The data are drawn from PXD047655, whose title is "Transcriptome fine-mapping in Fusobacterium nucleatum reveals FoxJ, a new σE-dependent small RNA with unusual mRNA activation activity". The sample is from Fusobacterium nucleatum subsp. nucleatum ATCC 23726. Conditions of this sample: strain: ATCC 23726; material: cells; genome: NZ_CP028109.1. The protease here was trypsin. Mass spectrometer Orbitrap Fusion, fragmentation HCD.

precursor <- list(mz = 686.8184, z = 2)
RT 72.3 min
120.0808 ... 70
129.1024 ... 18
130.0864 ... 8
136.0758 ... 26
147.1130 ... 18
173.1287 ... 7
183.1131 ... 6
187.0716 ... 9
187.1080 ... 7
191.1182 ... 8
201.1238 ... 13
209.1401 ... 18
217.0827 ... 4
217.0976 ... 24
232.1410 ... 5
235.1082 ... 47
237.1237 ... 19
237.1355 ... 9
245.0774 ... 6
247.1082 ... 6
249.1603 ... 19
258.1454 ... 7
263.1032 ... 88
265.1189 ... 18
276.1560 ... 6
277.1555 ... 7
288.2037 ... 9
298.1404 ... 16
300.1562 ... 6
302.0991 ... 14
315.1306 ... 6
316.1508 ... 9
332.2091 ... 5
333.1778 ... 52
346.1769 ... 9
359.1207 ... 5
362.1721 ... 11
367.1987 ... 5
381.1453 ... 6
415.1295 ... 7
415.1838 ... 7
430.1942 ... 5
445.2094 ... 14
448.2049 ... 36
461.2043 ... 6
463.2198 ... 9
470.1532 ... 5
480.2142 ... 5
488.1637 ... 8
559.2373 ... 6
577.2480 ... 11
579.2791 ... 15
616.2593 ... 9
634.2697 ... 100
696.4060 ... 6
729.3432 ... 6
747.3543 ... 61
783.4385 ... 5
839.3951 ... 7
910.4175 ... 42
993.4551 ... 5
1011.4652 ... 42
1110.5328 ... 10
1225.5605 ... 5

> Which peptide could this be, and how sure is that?
  FDVTYIGEDGEK (99%)

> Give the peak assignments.
- Imm-F, 120.0808
- y1-H2O, 129.1024
- y1-NH3, 130.0864
- Imm-Y, 136.0758
- y1, 147.1130
- VT-CO internal, 173.1287
- VT-H2O internal, 183.1131
- GE internal, 187.0716
- VT internal, 201.1238
- ED-CO internal, 217.0827
- a2, 235.1082
- TY-CO internal, 237.1237
- ED internal, 245.0774
- TY-H2O internal, 247.1082
- YI-CO internal, 249.1603
- y2-H2O, 258.1454
- b2, 263.1032
- TY internal, 265.1189
- y2, 276.1560
- YI internal, 277.1555
- IGE internal, 300.1562
- GED internal, 302.0991
- y3-NH3, 316.1508
- y3, 333.1778
- GEDG internal, 359.1207
- b3, 362.1721
- IGED internal, 415.1838
- y4-H2O, 430.1942
- b4-H2O, 445.2094
- y4, 448.2049
- b4, 463.2198
- y5-H2O, 559.2373
- y5, 577.2480
- y6-H2O, 616.2593
- y6, 634.2697
- y7-H2O, 729.3432
- y7, 747.3543
- y8, 910.4175
- y9-H2O, 993.4551
- y9, 1011.4652
- y10, 1110.5328
- y11, 1225.5605

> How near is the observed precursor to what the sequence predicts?
The calculated m/z comes out at 686.8170, for an error of +2.1 ppm.

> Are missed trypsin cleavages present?
None.

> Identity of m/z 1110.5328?
That's y10 at m/z 1110.5328, in other words the last 10 residues (VTYIGEDGEK), charge 1+.